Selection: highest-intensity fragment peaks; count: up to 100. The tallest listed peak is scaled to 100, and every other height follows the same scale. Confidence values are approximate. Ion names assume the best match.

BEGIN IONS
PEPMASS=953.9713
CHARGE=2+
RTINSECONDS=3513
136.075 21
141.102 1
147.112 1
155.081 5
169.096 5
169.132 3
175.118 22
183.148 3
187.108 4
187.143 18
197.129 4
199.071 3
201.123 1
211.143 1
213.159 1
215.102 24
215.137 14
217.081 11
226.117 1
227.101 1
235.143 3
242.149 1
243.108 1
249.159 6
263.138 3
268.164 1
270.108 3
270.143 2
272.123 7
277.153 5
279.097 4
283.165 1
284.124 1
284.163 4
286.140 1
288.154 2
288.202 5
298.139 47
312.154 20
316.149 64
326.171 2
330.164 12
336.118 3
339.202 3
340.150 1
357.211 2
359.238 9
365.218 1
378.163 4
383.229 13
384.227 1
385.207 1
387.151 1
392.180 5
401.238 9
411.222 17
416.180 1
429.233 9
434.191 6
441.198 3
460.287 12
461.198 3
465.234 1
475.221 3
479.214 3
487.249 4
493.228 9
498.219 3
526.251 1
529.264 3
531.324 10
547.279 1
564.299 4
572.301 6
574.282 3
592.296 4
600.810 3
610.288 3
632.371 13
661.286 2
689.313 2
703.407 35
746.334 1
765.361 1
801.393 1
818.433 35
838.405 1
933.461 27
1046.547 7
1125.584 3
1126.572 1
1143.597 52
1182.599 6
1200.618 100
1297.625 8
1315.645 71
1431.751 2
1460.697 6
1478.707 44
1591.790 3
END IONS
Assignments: 175.118 y1+ +R; 288.202 y2+ +I; 359.238 y3+ +A; 460.287 y4+ +T; 531.324 y5+ +A; 632.371 y6+ +T; 703.407 y7+ +A; 818.433 y8+ +D; 933.461 y9+ +D; 1046.547 y10+ +L; 1143.597 y11+ +P; 572.301 y11++; 1200.618 y12+ +G; 600.810 y12++; 1315.645 y13+ +D; 1478.707 y14+ +Y; 1591.790 y15+ +L; 215.102 b2+ +VD; 316.149 b3+ +T; 429.233 b4+ +L; 592.296 b5+ +Y; 1125.584 y11-H2O+; 1126.572 y11-NH3+; 1182.599 y12-H2O+; 1297.625 y13-H2O+; 1460.697 y14-H2O+; 838.405 y16-NH3++; 298.139 b3-H2O+; 411.222 b4-H2O+; 574.282 b5-H2O+; 689.313 b6-H2O+; 746.334 b7-H2O+; 187.108 a2+; 288.154 a3+; 401.238 a4+; 564.299 a5+; 155.081 internal-GP; 183.148 internal-PL-CO; 187.143 internal-TL-CO; 197.129 internal-TL-H2O; 199.071 internal-DT-H2O; 211.143 internal-PL; 215.137 internal-TL; 217.081 internal-DT; 249.159 internal-LY-CO; 268.164 internal-GPL; 270.108 internal-DGP; 277.153 internal-LY; 279.097 internal-YD; 312.154 internal-DTL-H2O; 326.171 internal-PLD; 330.164 internal-DTL; 336.118 internal-YDG; 357.211 internal-ATAI; 392.180 internal-LYD; 441.198 internal-PLDD; 493.228 internal-DTLY; 136.075 imm(Y)
Top candidate: VDTLYDGPLDDATATAIR - 0.99
Monoisotopic mass: 1905.9320 Da | Precursor error: -2.1 ppm | Matched intensity: 89% | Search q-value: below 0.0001 | Source protein: Tr-type G domain-containing protein (PTTT1_LOCUS10886, A0A8J9X1A3) | Position in protein: 258-275 | Precursor neutral mass: 1905.928 Da

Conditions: Sample organism: Phaeodactylum tricornutum. Sample details: material: cells. Digestion was done with trypsin. The measurements were made on Q Exactive Plus.